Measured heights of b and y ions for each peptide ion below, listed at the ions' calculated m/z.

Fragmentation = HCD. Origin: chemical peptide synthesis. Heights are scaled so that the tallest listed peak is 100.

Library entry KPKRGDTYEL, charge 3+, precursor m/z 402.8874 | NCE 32
132.1019: 100 "y1"
226.1550: 9 "b2"
341.7034: 10 "b6^2"
392.2272: 12 "b7^2"
473.7589: 34 "b8^2"
538.2802: 21 "b9^2"
682.3995: 7 "b6"
783.4471: 6 "b7"
946.5105: 4 "b8"

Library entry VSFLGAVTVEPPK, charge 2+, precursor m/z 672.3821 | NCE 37
147.1128: 4 "y1"
187.1077: 6 "b2"
244.1656: 18 "y2"
334.1761: 5 "b3"
341.2183: 100 "y3"
470.2609: 7 "y4"
569.3293: 3 "y5"
575.3188: 2 "b6"
670.3770: 10 "y6"
769.4454: 7 "y7"
840.4825: 4 "y8"
897.5040: 28 "y9"
1010.5881: 7 "y10"
1157.6565: 2 "y11"
1244.6885: 1 "y12"

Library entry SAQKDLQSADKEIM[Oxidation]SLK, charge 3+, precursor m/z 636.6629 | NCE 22
147.1128: 41 "y1"
287.1350: 13 "b3"
432.7466: 60 "y7^2"
494.2643: 12 "y4"
530.2569: 49 "b5"
569.2946: 27 "y10^2"
586.7990: 24 "b11^2"
607.3484: 33 "y5"
633.3239: 23 "y11^2"
643.3409: 12 "b6"
651.3203: 37 "b12^2"
689.8660: 53 "y12^2"
707.8622: 18 "b13^2"
736.3909: 36 "y6"
747.3795: 100 "y13^2"
771.3995: 10 "b7"
811.4269: 88 "y14^2"
824.8960: 23 "b15^2"
875.4562: 44 "y15^2"
881.4380: 46 "b16^2"
1044.4956: 27 "b10"

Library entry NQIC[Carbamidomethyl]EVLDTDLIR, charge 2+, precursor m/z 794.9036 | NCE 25
175.1190: 9 "y1"
243.1088: 100 "b2"
288.2030: 5 "y2"
356.1928: 47 "b3"
401.2871: 6 "y3"
516.2235: 8 "b4"
516.3140: 6 "y4"
617.3108: 4 "y10^2"
617.3617: 15 "y5"
645.2661: 9 "b5"
673.8528: 7 "y11^2"
732.3887: 32 "y6"
737.8821: 2 "y12^2"
744.3345: 12 "b6"
845.4727: 50 "y7"
857.4186: 4 "b7"
944.5411: 29 "y8"
972.4455: 2 "b8"
1073.5837: 29 "y9"
1188.5201: 1 "b10"
1233.6144: 90 "y10"
1301.6042: 1 "b11"
1346.6985: 54 "y11"
1414.6882: 1 "b12"

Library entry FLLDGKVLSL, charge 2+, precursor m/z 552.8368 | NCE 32
132.1019: 16 "y1"
219.1339: 32 "y2"
261.1598: 100 "b2"
332.2180: 2 "y3"
374.2438: 4 "b3"
422.7606: 3 "y8^2"
431.2864: 2 "y4"
489.2708: 4 "b4"
559.3813: 5 "y5"
616.4028: 32 "y6"
674.3872: 5 "b6"
731.4298: 55 "y7"
773.4556: 12 "b7"
844.5139: 86 "y8"
886.5397: 9 "b8"
957.5979: 10 "y9"
973.5717: 2 "b9"

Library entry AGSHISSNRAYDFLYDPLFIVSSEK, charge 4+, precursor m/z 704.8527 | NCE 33
129.0659: 1 "b2"
147.1128: 8 "y1"
276.1554: 6 "y2"
331.6896: 1 "y6^2"
353.1568: 19 "b4"
363.1874: 15 "y3"
405.2238: 2 "y7^2"
450.2195: 43 "y4"
455.7281: 2 "b9^2"
466.2408: 23 "b5"
491.2467: 3 "b10^2"
510.2922: 17 "y9^2"
549.2878: 57 "y5"
553.2729: 5 "b6"
572.7783: 6 "b11^2"
630.2918: 91 "b12^2"
632.2955: 5 "b17^3"
640.3049: 3 "b7"
662.3719: 49 "y6"
703.8260: 100 "b13^2"
705.8794: 4 "y12^2"
760.3680: 68 "b14^2"
809.4404: 85 "y7"
841.8997: 12 "b15^2"
899.4132: 83 "b16^2"
910.4490: 2 "b9"
922.5244: 13 "y8"
947.9396: 10 "b17^2"
981.4861: 2 "b10"
1004.4816: 5 "b18^2"
1019.5771: 22 "y9"
1078.0157: 1 "b19^2"
1134.6041: 6 "y10"
1144.5494: 4 "b11"
1259.5763: 8 "b12"
1297.6675: 2 "y11"
1406.6448: 5 "b13"
1519.7288: 2 "b14"
1797.8191: 2 "b16"

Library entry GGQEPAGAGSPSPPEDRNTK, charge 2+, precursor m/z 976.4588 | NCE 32
115.0502: 1 "b2"
243.1088: 14 "b3"
248.1605: 1 "y2"
372.1514: 12 "b4"
518.3045: 16 "y4"
540.2413: 6 "b6"
570.7858: 1 "y10^2"
597.2627: 7 "b7"
633.3315: 9 "y5"
668.2998: 14 "b8"
706.8419: 6 "y14^2"
725.3213: 6 "b9"
790.8868: 100 "y16^2"
812.3533: 17 "b10"
855.4081: 10 "y17^2"
859.4268: 5 "y7"
903.4061: 2 "b19^2"
956.4796: 42 "y8"
996.4381: 11 "b12"
1043.5116: 4 "y9"
1140.5643: 43 "y10"
1227.5964: 9 "y11"
1284.6179: 25 "y12"
1355.6550: 6 "y13"
1412.6764: 10 "y14"
1434.6132: 2 "b16"
1483.7135: 2 "y15"
1580.7664: 12 "y16"